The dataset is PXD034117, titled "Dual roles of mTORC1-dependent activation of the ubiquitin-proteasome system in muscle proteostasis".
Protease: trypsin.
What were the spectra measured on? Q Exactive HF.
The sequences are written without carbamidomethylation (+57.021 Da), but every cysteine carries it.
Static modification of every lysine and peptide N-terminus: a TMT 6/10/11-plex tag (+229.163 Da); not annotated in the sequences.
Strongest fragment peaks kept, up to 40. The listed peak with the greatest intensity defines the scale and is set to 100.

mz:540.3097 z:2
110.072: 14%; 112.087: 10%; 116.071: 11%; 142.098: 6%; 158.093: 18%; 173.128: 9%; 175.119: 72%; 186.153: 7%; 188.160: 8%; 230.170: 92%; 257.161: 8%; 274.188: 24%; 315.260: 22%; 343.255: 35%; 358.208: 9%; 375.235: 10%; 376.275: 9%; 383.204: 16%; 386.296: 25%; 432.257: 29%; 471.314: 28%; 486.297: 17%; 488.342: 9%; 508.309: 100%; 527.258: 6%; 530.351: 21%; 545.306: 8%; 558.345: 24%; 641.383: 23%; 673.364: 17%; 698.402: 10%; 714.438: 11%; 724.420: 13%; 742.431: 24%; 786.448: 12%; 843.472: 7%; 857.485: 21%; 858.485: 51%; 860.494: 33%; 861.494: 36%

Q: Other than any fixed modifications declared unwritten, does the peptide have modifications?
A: Yes. On the peptide: oxidation on M4.

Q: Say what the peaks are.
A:
175.119,y1 +R
274.188,y2 +V
375.235,y3 +T
343.255,b1 +L
471.314,b2 +Q
558.345,b3 +S
158.093,y1-NH3
257.161,y2-NH3
358.208,y3-NH3
545.306,y5-CH4SO
673.364,y6-CH4SO
641.383,b4-CH4SO
742.431,b5-CH4SO
315.260,a1
530.351,a3
508.309,p-CH4SO++
112.087,R-NH3 immonium
230.170,tag ion

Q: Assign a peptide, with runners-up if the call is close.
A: LQSM(+15.99)TVR 99%

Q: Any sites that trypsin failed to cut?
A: Count: 0.

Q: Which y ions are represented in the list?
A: y1, y2 and y3.